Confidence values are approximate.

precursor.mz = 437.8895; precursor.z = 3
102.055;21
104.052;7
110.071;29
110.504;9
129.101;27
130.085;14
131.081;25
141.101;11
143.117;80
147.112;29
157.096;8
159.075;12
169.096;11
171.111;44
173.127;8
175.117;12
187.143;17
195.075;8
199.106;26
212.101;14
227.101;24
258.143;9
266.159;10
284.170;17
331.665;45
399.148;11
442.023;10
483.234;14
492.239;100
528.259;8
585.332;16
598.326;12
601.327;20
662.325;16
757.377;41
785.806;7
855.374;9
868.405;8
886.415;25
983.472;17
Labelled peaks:
* 102.055 = imm(E)
* 110.071 = imm(H)
* 129.101 = y1-H2O+
* 130.085 = y1-NH3+
* 131.081 = internal AS-CO
* 141.101 = internal AP-CO
* 143.117 = a2+
* 147.112 = y1+
* 159.075 = internal AS
* 169.096 = internal AP
* 171.111 = b2+
* 199.106 = internal PE-CO
* 227.101 = internal PE
* 258.143 = b3+
* 266.159 = y2-H2O+
* 284.170 = y2+
* 399.148 = internal PEGD
* 483.234 = y9-H2O++
* 492.239 = y9++
* 585.332 = y5+
* 757.377 = y7+
* 868.405 = y8-H2O+
* 886.415 = y8+
* 983.472 = y9+
Sequence: VASAPEGDSTLHK
P(correct): 99%
Mods: none; Elemental formula: C55H90N16O21; Theoretical neutral mass: 1310.6466 Da; Error: +0.0 ppm; Share of listed intensity explained: 75%; Observed mass: 1310.647 Da; Residues the ladder does not order: V1-A2, G7-D8, S9-L11

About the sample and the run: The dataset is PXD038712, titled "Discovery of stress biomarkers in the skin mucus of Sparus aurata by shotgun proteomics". The specimen is from Sparus aurata. Sample conditions: material: skin mucus; treatment: hypoxia. Proteolysis was carried out with trypsin. Tandem mass spectra were obtained on Q Exactive.